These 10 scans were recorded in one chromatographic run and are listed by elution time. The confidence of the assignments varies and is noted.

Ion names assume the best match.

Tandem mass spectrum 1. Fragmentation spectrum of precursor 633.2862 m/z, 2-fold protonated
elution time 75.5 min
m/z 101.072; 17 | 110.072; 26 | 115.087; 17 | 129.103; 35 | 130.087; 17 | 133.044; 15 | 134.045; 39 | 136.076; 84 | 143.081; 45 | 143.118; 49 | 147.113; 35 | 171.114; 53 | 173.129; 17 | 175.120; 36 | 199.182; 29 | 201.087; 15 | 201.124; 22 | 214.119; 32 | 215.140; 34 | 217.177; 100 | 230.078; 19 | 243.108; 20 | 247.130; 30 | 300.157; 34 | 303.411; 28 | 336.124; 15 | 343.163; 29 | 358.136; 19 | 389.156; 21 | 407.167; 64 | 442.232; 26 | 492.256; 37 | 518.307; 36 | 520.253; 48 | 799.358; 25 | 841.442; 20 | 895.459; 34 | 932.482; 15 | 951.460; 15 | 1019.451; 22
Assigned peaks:
| m/z | ion |
|---|---|
| 134.045 | y1 |
| 247.130 | y2 |
| 143.081 | b2 |
| 214.119 | b3 |
| 343.163 | b4 |
| 442.232 | b5 |
| 799.358 | b8 |
| 1019.451 | b10 |
| 115.087 | a2 |
| 300.157 | internal AEV |
| 358.136 | internal NQD |
| 101.072 | imm(Q) |
| 136.076 | imm(Y) |
Peptide: AAAEVNQDYGLD
Reliability: 99%
Modified residues: none
Chemical formula: C53H80N14O22
Calculated mass: 1264.5572 Da
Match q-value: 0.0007

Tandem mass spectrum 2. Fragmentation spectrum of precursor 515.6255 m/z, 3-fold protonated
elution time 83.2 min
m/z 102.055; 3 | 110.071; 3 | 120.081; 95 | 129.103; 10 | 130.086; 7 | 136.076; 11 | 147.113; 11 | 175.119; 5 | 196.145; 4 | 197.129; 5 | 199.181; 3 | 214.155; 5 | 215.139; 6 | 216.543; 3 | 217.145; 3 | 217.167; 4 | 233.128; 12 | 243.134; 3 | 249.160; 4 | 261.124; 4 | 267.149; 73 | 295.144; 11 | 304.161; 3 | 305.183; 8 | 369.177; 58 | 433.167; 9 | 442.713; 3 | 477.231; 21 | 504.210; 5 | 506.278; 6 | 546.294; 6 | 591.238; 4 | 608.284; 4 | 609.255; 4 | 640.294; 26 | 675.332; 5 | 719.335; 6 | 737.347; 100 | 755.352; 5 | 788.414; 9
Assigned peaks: none made
Peptide: unassigned

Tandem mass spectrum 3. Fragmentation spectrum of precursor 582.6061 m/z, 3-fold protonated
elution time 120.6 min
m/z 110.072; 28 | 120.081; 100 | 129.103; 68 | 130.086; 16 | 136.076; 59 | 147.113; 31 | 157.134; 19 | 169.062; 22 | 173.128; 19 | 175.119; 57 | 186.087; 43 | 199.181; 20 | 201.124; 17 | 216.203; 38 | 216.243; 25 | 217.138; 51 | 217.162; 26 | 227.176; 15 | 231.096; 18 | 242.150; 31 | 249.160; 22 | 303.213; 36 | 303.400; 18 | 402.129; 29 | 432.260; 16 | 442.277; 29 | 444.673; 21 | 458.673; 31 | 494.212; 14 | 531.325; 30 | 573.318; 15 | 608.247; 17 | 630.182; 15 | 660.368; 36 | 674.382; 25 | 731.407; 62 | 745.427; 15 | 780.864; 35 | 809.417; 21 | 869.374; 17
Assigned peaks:
| m/z | ion |
|---|---|
| 175.119 | y1 |
| 303.213 | y2 |
| 432.260 | y3 |
| 531.325 | y4 |
| 660.368 | y5 |
| 731.407 | y6 |
| 780.864 | y13^2 |
| 186.087 | b2 |
| 169.062 | b2-NH3 |
| 120.081 | imm(F) |
Peptide: GQFSTDELVAEVEKR plus a calcium ion in place of two protons (+37.947 Da), site not determined
Reliability: 90%

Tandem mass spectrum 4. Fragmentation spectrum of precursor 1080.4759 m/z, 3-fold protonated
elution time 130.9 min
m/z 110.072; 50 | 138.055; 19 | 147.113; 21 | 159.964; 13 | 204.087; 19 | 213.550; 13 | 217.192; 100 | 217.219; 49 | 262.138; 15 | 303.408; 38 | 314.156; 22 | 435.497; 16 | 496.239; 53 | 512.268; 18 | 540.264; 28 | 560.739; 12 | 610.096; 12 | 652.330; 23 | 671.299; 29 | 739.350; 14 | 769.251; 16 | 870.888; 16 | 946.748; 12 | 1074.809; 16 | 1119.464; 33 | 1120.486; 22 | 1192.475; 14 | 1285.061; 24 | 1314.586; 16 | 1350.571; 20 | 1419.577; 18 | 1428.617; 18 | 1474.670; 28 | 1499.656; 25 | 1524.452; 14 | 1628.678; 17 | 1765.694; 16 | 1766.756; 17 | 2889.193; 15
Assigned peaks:
| m/z | ion |
|---|---|
| 147.113 | y1 |
| 262.138 | y2 |
| 496.239 | y4 |
| 652.330 | y6 |
| 739.350 | y7 |
| 1428.617 | y13 |
| 1499.656 | y14 |
| 1628.678 | y15 |
| 1285.061 | y22^2 |
| 1350.571 | y23^2 |
| 540.264 | b5 |
| 671.299 | b6 |
| 1119.464 | b9 |
| 1474.670 | b12 |
| 870.888 | b14^2 |
| 314.156 | b3-H2O |
| 1120.486 | b19-H2O^2 |
| 512.268 | a5 |
| 1074.809 | precursor-NH3^3 |
| 110.072 | imm(H) |
Peptide: MTVAHMWFDNQIHEADTTEN[Deamidated]QSGVSFDK
Reliability: 70%
Runners-up: MTVAHMWFDNQIHEADTTENQ[Deamidated]SGVSFDK (15%)

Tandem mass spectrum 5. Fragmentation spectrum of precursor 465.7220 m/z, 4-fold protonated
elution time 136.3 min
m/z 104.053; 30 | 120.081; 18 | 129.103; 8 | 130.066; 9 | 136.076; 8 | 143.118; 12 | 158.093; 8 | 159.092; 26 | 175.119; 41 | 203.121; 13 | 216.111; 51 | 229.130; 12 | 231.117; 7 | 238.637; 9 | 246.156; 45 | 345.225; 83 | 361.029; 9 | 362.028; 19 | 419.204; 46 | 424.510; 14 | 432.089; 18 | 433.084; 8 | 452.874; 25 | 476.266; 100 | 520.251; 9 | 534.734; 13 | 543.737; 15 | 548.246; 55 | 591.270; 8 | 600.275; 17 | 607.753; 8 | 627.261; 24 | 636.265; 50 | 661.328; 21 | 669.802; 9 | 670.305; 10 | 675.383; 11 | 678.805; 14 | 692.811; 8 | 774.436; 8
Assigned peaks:
| m/z | ion |
|---|---|
| 175.119 | y1 |
| 246.156 | y2 |
| 345.225 | y3 |
| 476.266 | y4 |
| 238.637 | y4^2 |
| 543.737 | y10^2 |
| 600.275 | y11^2 |
| 419.204 | b3 |
| 548.246 | b4 |
| 661.328 | b5 |
| 607.753 | b10^2 |
| 636.265 | b11^2 |
| 692.811 | b12^2 |
| 158.093 | y1-NH3 |
| 229.130 | y2-NH3 |
| 534.734 | y10-H2O^2 |
| 591.270 | y11-H2O^2 |
| 627.261 | b11-H2O^2 |
| 520.251 | a4 |
| 203.121 | internal MV-CO |
| 231.117 | internal MV |
| 104.053 | imm(M) |
| 120.081 | imm(F) |
Peptide: RFDEILEASDGIMVAR + a calcium ion in place of two protons (+37.947 Da) (site open)
Reliability: 90%

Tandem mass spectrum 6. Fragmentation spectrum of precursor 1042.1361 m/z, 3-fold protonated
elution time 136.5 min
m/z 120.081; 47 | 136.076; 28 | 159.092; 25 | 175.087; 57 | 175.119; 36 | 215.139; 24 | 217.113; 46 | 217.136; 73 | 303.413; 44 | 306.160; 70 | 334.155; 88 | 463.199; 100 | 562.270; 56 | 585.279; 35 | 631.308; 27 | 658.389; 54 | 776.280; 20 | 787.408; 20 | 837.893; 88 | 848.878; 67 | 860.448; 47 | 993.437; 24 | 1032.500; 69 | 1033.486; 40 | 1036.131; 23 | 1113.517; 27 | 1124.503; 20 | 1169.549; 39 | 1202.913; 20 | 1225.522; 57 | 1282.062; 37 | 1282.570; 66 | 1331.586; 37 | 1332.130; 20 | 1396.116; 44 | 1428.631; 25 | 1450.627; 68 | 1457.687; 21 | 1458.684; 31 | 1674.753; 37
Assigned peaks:
| m/z | ion |
|---|---|
| 175.119 | y1 |
| 658.389 | y5 |
| 860.448 | y7 |
| 1032.500 | y9 |
| 1169.549 | y10 |
| 585.279 | y10^2 |
| 1674.753 | y15 |
| 837.893 | y15^2 |
| 1113.517 | y20^2 |
| 1225.522 | y22^2 |
| 1282.062 | y23^2 |
| 1331.586 | y24^2 |
| 1396.116 | y25^2 |
| 334.155 | b2 |
| 463.199 | b3 |
| 562.270 | b4 |
| 1450.627 | b12 |
| 1458.684 | y13-H2O |
| 306.160 | a2 |
| 1036.131 | precursor-H2O^3 |
| 120.081 | imm(F) |
| 136.076 | imm(Y) |
| 159.092 | imm(W) |
| 1282.570 | y23^2 13C |
Peptide: FWEVISDEHGIDPTGSYHGDSDLQLER and a sodium ion in place of a proton (+21.982 Da), position not fixed by the fragments
Reliability: 40%

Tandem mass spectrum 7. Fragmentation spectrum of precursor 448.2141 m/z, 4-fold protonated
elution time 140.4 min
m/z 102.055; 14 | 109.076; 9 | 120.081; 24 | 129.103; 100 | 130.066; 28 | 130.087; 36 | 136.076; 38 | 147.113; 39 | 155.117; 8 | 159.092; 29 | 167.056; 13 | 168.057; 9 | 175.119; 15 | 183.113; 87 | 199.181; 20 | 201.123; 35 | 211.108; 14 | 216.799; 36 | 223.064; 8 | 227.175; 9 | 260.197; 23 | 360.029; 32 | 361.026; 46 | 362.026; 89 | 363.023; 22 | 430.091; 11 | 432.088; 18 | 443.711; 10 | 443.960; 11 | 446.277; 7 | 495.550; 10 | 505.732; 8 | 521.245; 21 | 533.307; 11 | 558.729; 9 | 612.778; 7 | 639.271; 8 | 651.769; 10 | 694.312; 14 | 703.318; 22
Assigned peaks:
| m/z | ion |
|---|---|
| 147.113 | y1 |
| 260.197 | y2 |
| 446.277 | y3 |
| 533.307 | y4 |
| 703.318 | y11^2 |
| 521.245 | y13^3 |
| 129.103 | y1-H2O |
| 130.087 | y1-NH3 |
| 612.778 | y10-H2O^2 |
| 694.312 | y11-H2O^2 |
| 211.108 | b2-H2O |
| 505.732 | b9-NH3^2 |
| 102.055 | a1 |
| 201.123 | a2 |
| 443.711 | precursor-H2O^4 |
| 443.960 | precursor-NH3^4 |
| 136.076 | imm(Y) |
| 159.092 | imm(W) |
Peptide: EVGVYEALKDDSWLK and a calcium ion in place of two protons (+37.947 Da), position not fixed by the fragments
Reliability: 40%

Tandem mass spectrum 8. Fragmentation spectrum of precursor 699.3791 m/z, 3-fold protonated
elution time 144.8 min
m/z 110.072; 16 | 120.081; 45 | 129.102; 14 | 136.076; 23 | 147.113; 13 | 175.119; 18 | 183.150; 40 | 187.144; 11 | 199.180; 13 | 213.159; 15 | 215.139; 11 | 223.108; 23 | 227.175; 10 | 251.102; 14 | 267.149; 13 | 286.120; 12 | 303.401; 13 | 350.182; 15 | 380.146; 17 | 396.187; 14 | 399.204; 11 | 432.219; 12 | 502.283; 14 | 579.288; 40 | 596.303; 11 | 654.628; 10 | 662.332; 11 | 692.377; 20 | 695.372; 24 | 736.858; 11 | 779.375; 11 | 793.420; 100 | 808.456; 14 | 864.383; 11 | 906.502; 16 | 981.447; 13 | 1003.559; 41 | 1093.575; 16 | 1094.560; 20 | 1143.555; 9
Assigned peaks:
| m/z | ion |
|---|---|
| 175.119 | y1 |
| 432.219 | y3 |
| 579.288 | y4 |
| 692.377 | y5 |
| 793.420 | y6 |
| 906.502 | y7 |
| 1003.559 | y8 |
| 502.283 | y8^2 |
| 596.303 | b6 |
| 695.372 | b7 |
| 808.456 | b8 |
| 187.144 | internal IT-CO |
| 213.159 | internal LV |
| 215.139 | internal IT |
| 120.081 | imm(F) |
Peptide: AEN[Ammonia-loss]GKLVINGNPITIFQER
Reliability: 70%

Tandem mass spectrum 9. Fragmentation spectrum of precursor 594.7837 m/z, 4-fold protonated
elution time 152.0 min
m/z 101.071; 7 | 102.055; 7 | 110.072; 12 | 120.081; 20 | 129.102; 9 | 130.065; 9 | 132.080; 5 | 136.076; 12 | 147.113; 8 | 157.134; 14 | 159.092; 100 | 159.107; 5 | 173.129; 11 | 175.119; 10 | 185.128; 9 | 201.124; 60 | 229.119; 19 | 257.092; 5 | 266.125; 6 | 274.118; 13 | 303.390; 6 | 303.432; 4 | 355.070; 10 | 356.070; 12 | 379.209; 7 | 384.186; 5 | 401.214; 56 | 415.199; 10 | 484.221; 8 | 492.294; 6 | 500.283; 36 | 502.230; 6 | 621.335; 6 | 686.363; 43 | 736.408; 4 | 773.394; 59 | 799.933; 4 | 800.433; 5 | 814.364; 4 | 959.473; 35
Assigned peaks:
| m/z | ion |
|---|---|
| 147.113 | y1 |
| 814.364 | y14^2 |
| 266.125 | b2 |
| 379.209 | b3 |
| 492.294 | b4 |
| 621.335 | b5 |
| 129.102 | y1-H2O |
| 101.071 | imm(Q) |
| 102.055 | imm(E) |
| 110.072 | imm(H) |
| 136.076 | imm(Y) |
Peptide: HQILEQAVEDYAETVHQLSK + a calcium ion in place of two protons (+37.947 Da) (site open)
Reliability: 25%

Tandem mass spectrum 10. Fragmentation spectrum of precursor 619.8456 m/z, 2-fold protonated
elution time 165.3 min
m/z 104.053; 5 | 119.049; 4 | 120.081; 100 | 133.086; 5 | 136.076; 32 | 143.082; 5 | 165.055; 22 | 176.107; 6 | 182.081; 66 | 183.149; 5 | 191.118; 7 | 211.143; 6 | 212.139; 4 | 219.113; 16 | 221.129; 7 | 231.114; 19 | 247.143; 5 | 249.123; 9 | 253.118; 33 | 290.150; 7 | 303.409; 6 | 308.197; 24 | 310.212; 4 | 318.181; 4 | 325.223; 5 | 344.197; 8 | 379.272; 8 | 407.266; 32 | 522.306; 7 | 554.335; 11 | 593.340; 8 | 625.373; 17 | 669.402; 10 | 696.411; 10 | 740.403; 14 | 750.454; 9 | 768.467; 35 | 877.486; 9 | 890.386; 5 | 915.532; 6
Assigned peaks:
| m/z | ion |
|---|---|
| 182.081 | y1 |
| 253.118 | y2 |
| 877.486 | y8 |
| 249.123 | b2 |
| 669.402 | b6 |
| 768.467 | b7 |
| 915.532 | b8 |
| 231.114 | b2-H2O |
| 344.197 | b3-H2O |
| 750.454 | b7-H2O |
| 221.129 | a2 |
| 143.082 | internal AA |
| 183.149 | internal LP-CO |
| 191.118 | internal FA-CO |
| 211.143 | internal LP |
| 219.113 | internal FA |
| 247.143 | internal VF |
| 290.150 | internal FAA |
| 308.197 | internal LPP |
| 310.212 | internal PLV |
| 318.181 | internal VFA |
| 407.266 | internal PPLV |
| 554.335 | internal PPLVF |
| 625.373 | internal PPLVFA |
| 120.081 | imm(F) |
| 136.076 | imm(Y) |
Peptide: FTLPPLVFAAY
Reliability: 99%
Modified residues: none
Chemical formula: C64H91N11O14
Calculated mass: 1237.6747 Da
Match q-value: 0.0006

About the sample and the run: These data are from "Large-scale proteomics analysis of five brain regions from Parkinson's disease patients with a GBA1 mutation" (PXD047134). The origin of the sample is Homo sapiens. Experimental condition: material: brain tissue; clinical group: idiopathic Parkinson's disease. Peptides were generated by digestion with trypsin. Fragment spectra were generated by HCD and measured on Q Exactive HF.